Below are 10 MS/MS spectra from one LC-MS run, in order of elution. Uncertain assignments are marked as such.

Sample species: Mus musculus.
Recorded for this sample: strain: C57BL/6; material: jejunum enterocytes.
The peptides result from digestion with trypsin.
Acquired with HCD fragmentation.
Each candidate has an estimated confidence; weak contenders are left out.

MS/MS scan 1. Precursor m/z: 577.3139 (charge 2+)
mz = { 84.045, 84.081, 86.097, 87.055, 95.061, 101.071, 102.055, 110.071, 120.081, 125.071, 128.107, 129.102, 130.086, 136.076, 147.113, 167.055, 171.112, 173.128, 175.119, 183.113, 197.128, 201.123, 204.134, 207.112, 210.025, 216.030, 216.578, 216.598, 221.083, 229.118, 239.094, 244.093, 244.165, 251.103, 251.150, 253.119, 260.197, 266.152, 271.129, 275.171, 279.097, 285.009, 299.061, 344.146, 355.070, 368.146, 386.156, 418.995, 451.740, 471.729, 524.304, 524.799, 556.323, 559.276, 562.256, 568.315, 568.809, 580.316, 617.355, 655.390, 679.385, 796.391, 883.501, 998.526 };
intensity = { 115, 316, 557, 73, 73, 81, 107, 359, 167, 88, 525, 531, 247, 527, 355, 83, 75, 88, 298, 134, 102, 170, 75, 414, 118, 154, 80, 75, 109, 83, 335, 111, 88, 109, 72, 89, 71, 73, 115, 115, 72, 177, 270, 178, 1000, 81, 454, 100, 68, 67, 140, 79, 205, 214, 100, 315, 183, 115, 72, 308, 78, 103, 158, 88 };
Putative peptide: (ac)-IDDIVSGHKK
Confidence: 85%
Interpreted peaks: 84.081: imm K-NH3, 86.097: imm L/I, 110.071: imm H, 128.107: a1, 129.102: y1-H2O, 130.086: y1-NH3, 147.113: y1, 253.119: b2-H2O, 271.129: b2, 344.146: internal DDI, 368.146: b3-H2O, 386.156: b3, 556.323: y5, 568.315: p-H2O++, 655.390: y6, 883.501: y8, 998.526: y9

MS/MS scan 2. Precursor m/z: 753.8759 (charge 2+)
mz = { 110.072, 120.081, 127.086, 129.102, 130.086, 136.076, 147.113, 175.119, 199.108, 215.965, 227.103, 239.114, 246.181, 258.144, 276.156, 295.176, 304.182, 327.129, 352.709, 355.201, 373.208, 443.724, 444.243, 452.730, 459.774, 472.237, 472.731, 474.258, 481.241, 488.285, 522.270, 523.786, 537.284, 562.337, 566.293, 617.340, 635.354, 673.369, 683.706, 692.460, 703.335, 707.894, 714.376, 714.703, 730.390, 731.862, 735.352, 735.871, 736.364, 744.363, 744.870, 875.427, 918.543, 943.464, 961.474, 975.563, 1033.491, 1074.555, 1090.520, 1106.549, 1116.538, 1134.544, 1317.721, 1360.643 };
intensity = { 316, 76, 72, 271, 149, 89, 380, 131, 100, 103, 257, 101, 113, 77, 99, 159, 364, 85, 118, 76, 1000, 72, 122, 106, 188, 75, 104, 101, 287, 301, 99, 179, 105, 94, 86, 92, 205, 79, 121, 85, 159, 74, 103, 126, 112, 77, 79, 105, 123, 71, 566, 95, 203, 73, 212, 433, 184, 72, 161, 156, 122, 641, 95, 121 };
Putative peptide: (ac)-LYDRDVASATPEK
Confidence: 75%
Interpreted peaks: 129.102: y1-H2O, 130.086: y1-NH3, 136.076: imm Y, 147.113: y1, 258.144: y2-H2O, 276.156: y2, 355.201: y3-H2O, 373.208: y3, 472.731: b8-H2O++, 474.258: y4, 537.284: y10++, 744.870: p-H2O++, 875.427: b7, 1033.491: b9, 1106.549: a10, 1116.538: b10-H2O, 1134.544: b10, 1360.643: b12

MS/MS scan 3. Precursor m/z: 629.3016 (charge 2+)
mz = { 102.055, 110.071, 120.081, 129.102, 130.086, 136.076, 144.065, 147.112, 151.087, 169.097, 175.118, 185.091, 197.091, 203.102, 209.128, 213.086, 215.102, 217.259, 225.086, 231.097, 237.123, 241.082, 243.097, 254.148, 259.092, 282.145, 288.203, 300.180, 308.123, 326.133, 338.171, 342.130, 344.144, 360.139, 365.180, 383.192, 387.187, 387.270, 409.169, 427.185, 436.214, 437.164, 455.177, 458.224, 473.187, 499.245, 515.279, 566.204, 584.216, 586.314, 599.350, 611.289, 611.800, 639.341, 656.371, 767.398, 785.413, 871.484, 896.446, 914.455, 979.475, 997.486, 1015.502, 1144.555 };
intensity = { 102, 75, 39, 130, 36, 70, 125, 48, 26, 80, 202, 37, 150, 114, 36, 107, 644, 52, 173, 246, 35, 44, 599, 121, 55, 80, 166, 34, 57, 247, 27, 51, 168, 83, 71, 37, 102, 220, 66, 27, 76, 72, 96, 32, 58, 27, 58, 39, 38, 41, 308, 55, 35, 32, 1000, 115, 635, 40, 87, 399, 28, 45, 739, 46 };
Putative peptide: (ac)-AETEEGPDVLR
Confidence: 80%
Interpreted peaks: 102.055: imm E, 175.118: y1, 185.091: internal PD-CO, 203.102: internal ET-CO, 213.086: internal PD, 215.102: a2, 225.086: b2-H2O, 231.097: internal ET, 241.082: internal EE-H2O, 243.097: b2, 259.092: internal EE, 288.203: y2, 300.180: y5++, 326.133: b3-H2O, 342.130: internal ETE-H2O, 344.144: b3, 360.139: internal ETE, 387.270: y3, 455.177: b4-H2O, 473.187: b4, 499.245: y9-H2O++, 584.216: b5-H2O, 599.350: y5, 639.341: y6-NH3, 656.371: y6, 767.398: y7-H2O, 785.413: y7, 896.446: y8-H2O, 914.455: y8, 997.486: y9-H2O, 1015.502: y9, 1144.555: y10

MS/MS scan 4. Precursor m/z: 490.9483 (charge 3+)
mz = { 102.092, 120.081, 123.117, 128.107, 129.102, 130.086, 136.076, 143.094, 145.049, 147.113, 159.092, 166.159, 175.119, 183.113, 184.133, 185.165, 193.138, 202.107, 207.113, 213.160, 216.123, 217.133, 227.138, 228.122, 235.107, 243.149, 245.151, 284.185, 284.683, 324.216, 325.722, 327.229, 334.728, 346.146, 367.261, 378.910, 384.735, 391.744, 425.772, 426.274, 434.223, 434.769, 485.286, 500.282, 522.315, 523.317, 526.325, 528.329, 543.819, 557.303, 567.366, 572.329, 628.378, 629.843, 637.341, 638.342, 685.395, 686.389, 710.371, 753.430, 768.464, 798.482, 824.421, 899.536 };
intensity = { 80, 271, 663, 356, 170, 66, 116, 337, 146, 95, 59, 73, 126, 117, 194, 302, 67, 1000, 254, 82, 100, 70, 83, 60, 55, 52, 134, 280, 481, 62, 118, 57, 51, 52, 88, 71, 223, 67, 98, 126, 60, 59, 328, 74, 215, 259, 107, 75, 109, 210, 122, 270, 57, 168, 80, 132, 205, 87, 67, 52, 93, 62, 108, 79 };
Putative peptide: VLDPFTIKPLD(cam)R
Confidence: 65%
Alternative assignments: VLDPFTIK(cam)PLDR (confidence 5%)
The site of the modification is ambiguous.
Interpreted peaks under the best match: 120.081: imm F, 175.119: y1, 185.165: a2, 213.160: b2, 557.303: y4, 572.329: y9++, 629.843: y10++, 685.395: y5, 686.389: y11++, 798.482: y6, 899.536: y7

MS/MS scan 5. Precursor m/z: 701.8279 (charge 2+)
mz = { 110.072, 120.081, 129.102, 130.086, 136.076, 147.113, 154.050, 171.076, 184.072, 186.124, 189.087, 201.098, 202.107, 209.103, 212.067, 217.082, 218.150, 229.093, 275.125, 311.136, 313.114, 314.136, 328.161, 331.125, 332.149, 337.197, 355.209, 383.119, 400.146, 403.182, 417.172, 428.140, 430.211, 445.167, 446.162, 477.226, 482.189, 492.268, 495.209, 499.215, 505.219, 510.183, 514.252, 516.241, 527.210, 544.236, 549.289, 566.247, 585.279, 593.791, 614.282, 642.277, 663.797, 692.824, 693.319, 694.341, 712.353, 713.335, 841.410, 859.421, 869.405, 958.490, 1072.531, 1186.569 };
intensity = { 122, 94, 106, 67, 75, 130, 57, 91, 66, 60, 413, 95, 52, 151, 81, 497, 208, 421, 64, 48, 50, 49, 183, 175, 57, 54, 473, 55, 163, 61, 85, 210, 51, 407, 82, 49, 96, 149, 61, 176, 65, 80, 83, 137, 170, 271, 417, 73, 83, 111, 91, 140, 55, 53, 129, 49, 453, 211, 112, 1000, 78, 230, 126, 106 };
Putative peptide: SENNVFYGHHAK
Confidence: 99%
Interpreted peaks: 110.072: imm H, 120.081: imm F, 129.102: y1-H2O, 130.086: y1-NH3, 136.076: imm Y, 147.113: y1, 189.087: a2, 201.098: internal NN-CO, 209.103: internal HA, 217.082: b2, 218.150: y2, 229.093: internal NN, 275.125: internal HH, 313.114: b3-H2O, 328.161: internal NNV, 331.125: b3, 332.149: internal GHH, 337.197: y3-H2O, 355.209: y3, 403.182: internal GHHA, 417.172: a4, 428.140: b4-NH3, 430.211: y7++, 445.167: b4, 492.268: y4, 495.209: internal YGHH, 505.219: internal FYGH, 516.241: a5, 527.210: b5-NH3, 544.236: b5, 549.289: y5, 585.279: y10-NH3++, 593.791: y10++, 692.824: p-H2O++, 693.319: p-NH3++, 712.353: y6, 859.421: y7, 958.490: y8, 1072.531: y9, 1186.569: y10

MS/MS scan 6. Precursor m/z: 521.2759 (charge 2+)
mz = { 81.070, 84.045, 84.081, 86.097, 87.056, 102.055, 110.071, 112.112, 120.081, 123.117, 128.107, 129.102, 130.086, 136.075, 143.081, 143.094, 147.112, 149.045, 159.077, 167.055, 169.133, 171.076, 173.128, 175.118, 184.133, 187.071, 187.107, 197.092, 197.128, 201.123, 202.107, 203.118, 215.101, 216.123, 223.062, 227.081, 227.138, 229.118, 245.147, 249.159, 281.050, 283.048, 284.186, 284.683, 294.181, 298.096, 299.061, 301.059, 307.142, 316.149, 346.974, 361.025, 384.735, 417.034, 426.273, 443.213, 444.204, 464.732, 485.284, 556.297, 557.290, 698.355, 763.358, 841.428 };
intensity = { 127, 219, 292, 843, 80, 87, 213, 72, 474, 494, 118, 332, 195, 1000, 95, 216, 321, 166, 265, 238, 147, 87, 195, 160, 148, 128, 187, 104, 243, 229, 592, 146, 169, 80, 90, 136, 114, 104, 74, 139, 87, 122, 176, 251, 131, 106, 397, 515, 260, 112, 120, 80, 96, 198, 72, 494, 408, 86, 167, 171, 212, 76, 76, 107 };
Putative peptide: (+26)-LGFM(ox)SAFVK
Confidence: 25%
Interpreted peaks: 84.081: imm K-NH3, 86.097: imm L/I, 112.112: a1, 120.081: imm F, 129.102: y1-H2O, 130.086: y1-NH3, 147.112: y1, 169.133: a2, 197.128: b2, 443.213: y8-NH3++, 698.355: y6

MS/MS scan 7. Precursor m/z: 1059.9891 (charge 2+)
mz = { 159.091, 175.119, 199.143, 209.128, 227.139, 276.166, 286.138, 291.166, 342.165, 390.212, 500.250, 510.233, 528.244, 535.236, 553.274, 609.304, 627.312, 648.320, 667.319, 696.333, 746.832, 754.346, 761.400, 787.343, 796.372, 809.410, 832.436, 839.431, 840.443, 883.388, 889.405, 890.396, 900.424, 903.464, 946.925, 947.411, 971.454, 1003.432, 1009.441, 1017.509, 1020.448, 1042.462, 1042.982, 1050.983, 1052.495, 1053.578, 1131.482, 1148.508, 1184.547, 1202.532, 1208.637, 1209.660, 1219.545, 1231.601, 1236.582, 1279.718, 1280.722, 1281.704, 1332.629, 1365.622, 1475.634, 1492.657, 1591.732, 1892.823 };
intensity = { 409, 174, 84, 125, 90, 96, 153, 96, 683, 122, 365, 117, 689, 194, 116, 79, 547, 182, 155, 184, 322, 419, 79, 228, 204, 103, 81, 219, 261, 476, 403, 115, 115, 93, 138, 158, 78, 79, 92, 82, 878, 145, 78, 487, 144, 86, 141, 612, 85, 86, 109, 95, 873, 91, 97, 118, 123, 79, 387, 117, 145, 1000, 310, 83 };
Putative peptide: (ac)-LADWVC(cam)LAQHESNYNTR
Confidence: 75%
Interpreted peaks: 159.091: imm W, 175.119: y1, 199.143: a2, 209.128: b2-H2O, 227.139: b2, 276.166: y2, 342.165: b3, 390.212: y3, 500.250: a4, 510.233: b4-H2O, 528.244: b4, 553.274: y4, 609.304: b5-H2O, 627.312: b5, 667.319: y5, 746.832: y12++, 754.346: y6, 787.343: b6, 796.372: y13++, 883.388: y7, 889.405: y14++, 900.424: b7, 946.925: y15++, 1020.448: y8, 1050.983: p-H2O++, 1131.482: y9-NH3, 1148.508: y9, 1219.545: y10, 1236.582: b10, 1332.629: y11, 1365.622: b11, 1475.634: y12-NH3, 1492.657: y12, 1591.732: y13, 1892.823: y15

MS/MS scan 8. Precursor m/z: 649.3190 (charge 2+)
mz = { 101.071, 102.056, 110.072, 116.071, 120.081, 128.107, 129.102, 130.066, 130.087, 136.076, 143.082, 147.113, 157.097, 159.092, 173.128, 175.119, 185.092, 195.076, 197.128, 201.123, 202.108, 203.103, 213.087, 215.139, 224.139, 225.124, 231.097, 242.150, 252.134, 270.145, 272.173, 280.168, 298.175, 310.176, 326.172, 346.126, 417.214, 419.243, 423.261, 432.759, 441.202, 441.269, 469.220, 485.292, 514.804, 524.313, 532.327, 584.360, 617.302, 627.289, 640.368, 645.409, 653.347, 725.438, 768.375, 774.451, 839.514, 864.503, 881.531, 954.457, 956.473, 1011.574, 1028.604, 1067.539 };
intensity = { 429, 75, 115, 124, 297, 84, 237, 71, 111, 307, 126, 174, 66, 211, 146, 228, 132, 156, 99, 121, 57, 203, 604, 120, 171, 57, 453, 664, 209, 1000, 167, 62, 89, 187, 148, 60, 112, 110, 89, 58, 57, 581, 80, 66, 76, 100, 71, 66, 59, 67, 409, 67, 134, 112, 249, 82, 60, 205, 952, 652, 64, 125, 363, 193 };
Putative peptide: (ac)-TSIWDETLYK
Confidence: 75%
Interpreted peaks: 102.056: imm E, 116.071: a1, 129.102: y1-H2O, 130.087: y1-NH3, 136.076: imm Y, 147.113: y1, 159.092: imm W, 203.103: a2, 213.087: b2-H2O, 231.097: b2, 310.176: y2, 326.172: b3-H2O, 346.126: internal DET, 423.261: y3, 469.220: y7-NH3++, 524.313: y4, 653.347: y5, 768.375: y6, 954.457: y7, 1067.539: y8

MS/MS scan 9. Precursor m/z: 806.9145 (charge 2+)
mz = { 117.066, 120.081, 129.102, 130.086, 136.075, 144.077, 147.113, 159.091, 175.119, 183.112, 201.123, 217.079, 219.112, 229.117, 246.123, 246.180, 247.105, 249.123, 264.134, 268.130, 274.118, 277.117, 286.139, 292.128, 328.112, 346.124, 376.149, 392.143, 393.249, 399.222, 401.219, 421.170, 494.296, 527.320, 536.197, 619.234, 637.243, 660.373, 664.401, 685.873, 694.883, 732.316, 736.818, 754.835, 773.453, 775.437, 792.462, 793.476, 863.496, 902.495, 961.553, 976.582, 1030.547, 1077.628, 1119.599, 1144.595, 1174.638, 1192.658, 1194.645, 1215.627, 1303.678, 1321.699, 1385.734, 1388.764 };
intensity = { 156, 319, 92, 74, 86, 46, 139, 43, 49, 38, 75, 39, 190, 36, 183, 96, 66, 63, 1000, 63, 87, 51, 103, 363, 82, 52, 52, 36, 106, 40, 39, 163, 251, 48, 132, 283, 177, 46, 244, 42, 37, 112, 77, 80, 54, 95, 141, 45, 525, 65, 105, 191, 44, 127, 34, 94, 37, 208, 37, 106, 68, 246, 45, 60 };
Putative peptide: (cam)-SFEDTIAQGITFVK
Confidence: 70%
Interpreted peaks: 117.066: a1, 120.081: imm F, 129.102: y1-H2O, 130.086: y1-NH3, 147.113: y1, 217.079: internal DT, 246.180: y2, 249.123: internal TF, 264.134: a2, 274.118: b2-H2O, 277.117: internal FE, 292.128: b2, 328.112: internal EDT-H2O, 346.124: internal EDT, 392.143: internal FED, 393.249: y3, 421.170: b3, 494.296: y4, 536.197: b4, 619.234: b5-H2O, 637.243: b5, 664.401: y6, 732.316: b6-H2O, 775.437: y7-NH3, 792.462: y7, 863.496: y8, 976.582: y9, 1077.628: y10, 1174.638: y11-H2O, 1192.658: y11, 1303.678: y12-H2O, 1321.699: y12

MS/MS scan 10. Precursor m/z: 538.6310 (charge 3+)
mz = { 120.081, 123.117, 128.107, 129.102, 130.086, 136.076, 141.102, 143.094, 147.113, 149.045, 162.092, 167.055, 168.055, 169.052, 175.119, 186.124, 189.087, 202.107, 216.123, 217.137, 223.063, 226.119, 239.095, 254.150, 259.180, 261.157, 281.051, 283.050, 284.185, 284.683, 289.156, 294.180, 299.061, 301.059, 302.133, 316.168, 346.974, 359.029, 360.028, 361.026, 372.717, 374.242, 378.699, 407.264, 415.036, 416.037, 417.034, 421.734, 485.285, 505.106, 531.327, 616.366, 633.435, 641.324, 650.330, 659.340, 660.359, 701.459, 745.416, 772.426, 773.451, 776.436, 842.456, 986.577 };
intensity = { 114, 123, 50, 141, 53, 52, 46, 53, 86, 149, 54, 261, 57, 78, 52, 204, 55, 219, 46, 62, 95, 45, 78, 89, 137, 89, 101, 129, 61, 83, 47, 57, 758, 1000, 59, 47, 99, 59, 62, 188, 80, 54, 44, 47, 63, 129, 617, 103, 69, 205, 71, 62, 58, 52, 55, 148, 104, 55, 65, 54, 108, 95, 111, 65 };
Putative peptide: (+26)-FLEKDIPEEILNK
Confidence: 35%
Interpreted peaks: 120.081: imm F, 129.102: y1-H2O, 130.086: y1-NH3, 147.113: y1, 259.180: a2, 261.157: y2, 374.242: y3, 421.734: y7++, 616.366: y5, 641.324: b5-H2O, 659.340: b5, 745.416: y6, 772.426: b6, 842.456: y7